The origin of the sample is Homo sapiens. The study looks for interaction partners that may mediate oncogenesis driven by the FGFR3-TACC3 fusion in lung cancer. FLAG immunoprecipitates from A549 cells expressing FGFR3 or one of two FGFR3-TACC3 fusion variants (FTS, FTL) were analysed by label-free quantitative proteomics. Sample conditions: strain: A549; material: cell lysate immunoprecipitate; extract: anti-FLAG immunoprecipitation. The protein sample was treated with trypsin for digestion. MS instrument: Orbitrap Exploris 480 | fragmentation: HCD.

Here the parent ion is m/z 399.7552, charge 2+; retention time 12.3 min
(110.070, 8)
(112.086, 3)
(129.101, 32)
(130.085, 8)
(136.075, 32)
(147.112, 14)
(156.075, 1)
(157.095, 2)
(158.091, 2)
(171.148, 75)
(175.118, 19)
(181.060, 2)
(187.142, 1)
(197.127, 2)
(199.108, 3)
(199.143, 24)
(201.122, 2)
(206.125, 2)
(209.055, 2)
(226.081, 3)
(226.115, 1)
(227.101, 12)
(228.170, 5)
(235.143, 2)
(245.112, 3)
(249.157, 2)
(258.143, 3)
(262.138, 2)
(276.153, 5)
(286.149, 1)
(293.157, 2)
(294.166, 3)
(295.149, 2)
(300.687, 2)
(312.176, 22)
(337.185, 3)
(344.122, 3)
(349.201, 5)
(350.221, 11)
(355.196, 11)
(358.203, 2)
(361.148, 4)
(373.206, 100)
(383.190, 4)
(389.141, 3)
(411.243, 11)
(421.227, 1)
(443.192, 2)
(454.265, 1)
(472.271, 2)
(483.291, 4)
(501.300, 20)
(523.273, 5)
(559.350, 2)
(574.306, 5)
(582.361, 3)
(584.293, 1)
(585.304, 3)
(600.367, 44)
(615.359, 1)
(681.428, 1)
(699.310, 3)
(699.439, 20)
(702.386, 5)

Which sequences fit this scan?
VVVKPEK (very strong, 99%)

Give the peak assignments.
373.21: y3
171.15: a2
600.37: y5
129.10: y1-H2O
199.14: b2
501.30: y4
699.44: y6
147.11: y1
227.10: PE internal
355.20: y3-H2O
350.22: y6++
130.09: y1-NH3
276.15: y2
228.17: VK internal
483.29: y4-H2O
258.14: y2-H2O
199.11: PE-CO internal
582.36: y5-H2O
300.69: y5++
681.43: y6-H2O
454.27: VKPE internal

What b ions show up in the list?
b2.

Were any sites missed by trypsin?
Count: 0.